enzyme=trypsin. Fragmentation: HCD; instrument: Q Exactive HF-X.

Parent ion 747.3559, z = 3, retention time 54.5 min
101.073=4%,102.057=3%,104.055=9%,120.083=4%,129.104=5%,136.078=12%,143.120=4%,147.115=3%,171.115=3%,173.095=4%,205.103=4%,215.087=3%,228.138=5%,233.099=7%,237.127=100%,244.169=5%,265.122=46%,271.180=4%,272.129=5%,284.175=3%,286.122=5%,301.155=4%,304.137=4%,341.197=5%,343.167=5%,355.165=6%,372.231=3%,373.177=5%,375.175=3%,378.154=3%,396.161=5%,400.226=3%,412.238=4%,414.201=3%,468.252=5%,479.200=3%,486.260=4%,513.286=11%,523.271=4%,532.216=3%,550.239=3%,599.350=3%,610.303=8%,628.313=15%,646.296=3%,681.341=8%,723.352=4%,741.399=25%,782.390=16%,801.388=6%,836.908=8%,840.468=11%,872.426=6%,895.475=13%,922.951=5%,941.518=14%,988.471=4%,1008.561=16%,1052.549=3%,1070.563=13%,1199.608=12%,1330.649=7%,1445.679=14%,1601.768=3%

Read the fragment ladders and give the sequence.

Neutral mass 2239.046 Da (precursor m/z 747.3559, 3+).

y series, read from the C-terminus, beginning at water plus a proton (19.018):
y1 147.115: +128.097 = K
y2 284.175: +137.060 = H
y3 341.197: +57.022 = G
y4 412.238: +71.041 = A
y5 513.286: +101.048 = T
y6 628.313: +115.027 = D
y7 741.399: +113.086 = L/I
y8 840.468: +99.069 = V
y9 941.518: +101.050 = T
y10 1070.563: +129.045 = E
y11 1199.608: +129.045 = E
y12 1330.649: +131.041 = M
y13 1445.679: +115.030 = D
y 1601.768: +156.089 = maybe R, or G + V; order not shown
Step from the last y ion to MH+: 638.29 = a gap, left open

Take a proton (1.007) as the start and read the b series from the N-terminus:
b2 265.122: +264.115 = maybe T + Y; order not shown
b3 396.161: +131.039 = M

Across the two ladders, b 396.161 to the complement of y 1601.768: 243.13 = maybe D + K, or R + S; order not shown

From these steps alone: <gap 264.115>M<gap 243.13><gap 156.089>DMEETVLDTAGHK. Read L as L or I.

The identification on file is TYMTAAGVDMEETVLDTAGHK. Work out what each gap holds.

Gap 264.115 -> TY (264.111)
Gap 243.13 -> TAA (243.122)
Gap 156.089 -> GV (156.090)
Peptide mass: 2239.014 Da (calculated).

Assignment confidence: 99%
Ions assigned:
m/z 102.057: immonium E
m/z 104.055: immonium M
m/z 129.104: y(1)-H2O
m/z 136.078: immonium Y
m/z 147.115: y(1)
m/z 173.095: int. TA
m/z 205.103: int. MT-CO
m/z 215.087: int. MT-H2O
m/z 228.138: int. AGV
m/z 233.099: int. MT
m/z 237.127: a(2)
m/z 265.122: b(2)
m/z 272.129: int. GVD
m/z 284.175: y(2)
m/z 301.155: int. TAAG
m/z 304.137: int. MTA
m/z 341.197: y(3)
m/z 343.167: int. AGVD
m/z 375.175: int. MTAA
m/z 378.154: b(3)-H2O
m/z 396.161: b(3)
m/z 412.238: y(4)
m/z 479.200: b(4)-H2O
m/z 513.286: y(5)
m/z 550.239: b(5)-H2O
m/z 610.303: y(6)-H2O
m/z 628.313: y(6)
m/z 741.399: y(7)
m/z 801.388: y(15)^2
m/z 836.908: y(16)^2
m/z 840.468: y(8)
m/z 872.426: y(17)^2
m/z 922.951: y(18)^2
m/z 941.518: y(9)
m/z 988.471: y(19)^2
m/z 1052.549: y(10)-H2O
m/z 1070.563: y(10)
m/z 1199.608: y(11)
m/z 1330.649: y(12)
m/z 1445.679: y(13)
m/z 1601.768: y(15)